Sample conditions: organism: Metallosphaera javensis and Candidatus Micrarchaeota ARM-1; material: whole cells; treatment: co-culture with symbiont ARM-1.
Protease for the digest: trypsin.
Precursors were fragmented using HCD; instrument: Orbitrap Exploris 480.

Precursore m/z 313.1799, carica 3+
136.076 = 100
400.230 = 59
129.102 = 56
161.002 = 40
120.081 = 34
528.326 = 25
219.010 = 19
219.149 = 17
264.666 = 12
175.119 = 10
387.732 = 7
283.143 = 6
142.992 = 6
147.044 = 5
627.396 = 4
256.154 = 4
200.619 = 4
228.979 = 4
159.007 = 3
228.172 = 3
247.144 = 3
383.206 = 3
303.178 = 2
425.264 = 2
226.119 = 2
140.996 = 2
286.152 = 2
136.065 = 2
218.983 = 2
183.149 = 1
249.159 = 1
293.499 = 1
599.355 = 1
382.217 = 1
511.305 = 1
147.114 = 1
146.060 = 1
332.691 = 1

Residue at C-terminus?
R = arginine.

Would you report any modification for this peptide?
The answer is no.

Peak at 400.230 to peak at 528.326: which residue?
It works out to 128.096, which fits lysine (K) (residue mass 128.095).

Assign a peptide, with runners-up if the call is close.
{"YFVKPQR": "99%"}

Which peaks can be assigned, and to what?
ion	m/z
immonium Y	136.076
y3	400.230
immonium F	120.081
y4	528.326
FV-CO internal	219.149
y4²⁺	264.666
y1	175.119
y6²⁺	387.732
a2	283.143
y5	627.396
y4-NH3²⁺	256.154
y3²⁺	200.619
VK internal	228.172
FV internal	247.144
y3-NH3	383.206
y2	303.178
PQ internal	226.119
y2-NH3	286.152
y3-H2O	382.217
y4-NH3	511.305

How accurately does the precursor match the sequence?
Computed m/z 313.1800, giving -0.3 ppm error.

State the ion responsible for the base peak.
The ion observed at m/z 136.076 is immonium Y. It represents the immonium ion of tyrosine.

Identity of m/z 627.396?
That's y5 at m/z 627.396, in other words the last 5 residues (VKPQR), charge 1+.